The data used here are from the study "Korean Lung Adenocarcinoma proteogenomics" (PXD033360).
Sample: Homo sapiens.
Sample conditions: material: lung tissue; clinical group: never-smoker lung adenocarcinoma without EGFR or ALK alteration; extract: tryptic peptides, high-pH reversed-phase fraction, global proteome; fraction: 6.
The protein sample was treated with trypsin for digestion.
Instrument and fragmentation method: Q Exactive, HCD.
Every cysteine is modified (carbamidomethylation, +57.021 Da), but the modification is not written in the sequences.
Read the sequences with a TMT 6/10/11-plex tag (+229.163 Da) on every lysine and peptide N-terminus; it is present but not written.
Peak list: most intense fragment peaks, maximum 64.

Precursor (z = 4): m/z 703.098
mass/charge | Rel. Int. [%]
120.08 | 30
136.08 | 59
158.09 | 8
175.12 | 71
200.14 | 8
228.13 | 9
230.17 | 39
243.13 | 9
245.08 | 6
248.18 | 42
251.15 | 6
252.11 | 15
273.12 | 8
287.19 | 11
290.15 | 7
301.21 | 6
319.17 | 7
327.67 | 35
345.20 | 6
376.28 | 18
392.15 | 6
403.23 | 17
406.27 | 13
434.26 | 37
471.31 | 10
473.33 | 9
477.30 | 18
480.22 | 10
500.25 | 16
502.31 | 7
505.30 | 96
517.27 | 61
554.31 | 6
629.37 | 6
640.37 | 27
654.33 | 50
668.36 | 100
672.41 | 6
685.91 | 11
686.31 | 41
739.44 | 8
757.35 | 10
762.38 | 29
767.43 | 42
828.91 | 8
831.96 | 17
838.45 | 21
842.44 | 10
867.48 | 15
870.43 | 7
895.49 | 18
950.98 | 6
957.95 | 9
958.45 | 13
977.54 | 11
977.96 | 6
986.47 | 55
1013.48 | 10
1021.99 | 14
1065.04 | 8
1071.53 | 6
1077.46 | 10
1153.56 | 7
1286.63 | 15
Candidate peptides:
#1 GFAYVQFEDVRDAEDALHNLDR	99%
PTMs: only the fixed ones | Calculated mass: 2808.3670 Da | Explained intensity: 78% | Cleavages seen: 15 of 21 | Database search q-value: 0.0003 | Protein: Serine/arginine-rich splicing factor 10 (SRSF10, O75494) | Location: 52-73 | Residues whose order the peaks leave open: F7-D9, V10-D12, A13-D15
Assigned peaks: 120.08 = immonium F | 136.08 = immonium Y | 158.09 = y(1)-17 | 175.12 = y(1) | 200.14 = int. VQ-28 | 228.13 = int. VQ | 230.17 = cleaved tag | 245.08 = int. ED | 251.15 = int. LH | 252.11 = int. HN | 273.12 = y(2)-17 | 287.19 = b(1) | 290.15 = y(2) | 327.67 = y(5)^2+ | 392.15 = int. FED | 403.23 = y(3) | 406.27 = a(2) | 434.26 = b(2) | 477.30 = a(3) | 480.22 = int. HNLD | 500.25 = y(4)-17 | 505.30 = b(3) | 517.27 = y(4) | 640.37 = a(4) | 654.33 = y(5) | 668.36 = b(4) | 739.44 = a(5) | 762.38 = y(13)^2+ | 767.43 = b(5) | 828.91 = b(12)^2+ | 838.45 = y(7) | 895.49 = b(6) | 957.95 = y(16)^2+ | 958.45 = y(16)^2+ isotope | 977.96 = b(15)-17^2+ | 986.47 = b(15)^2+ | 1013.48 = b(16)-17^2+ | 1021.99 = b(16)^2+ | 1153.56 = y(10) | 1286.63 = b(9)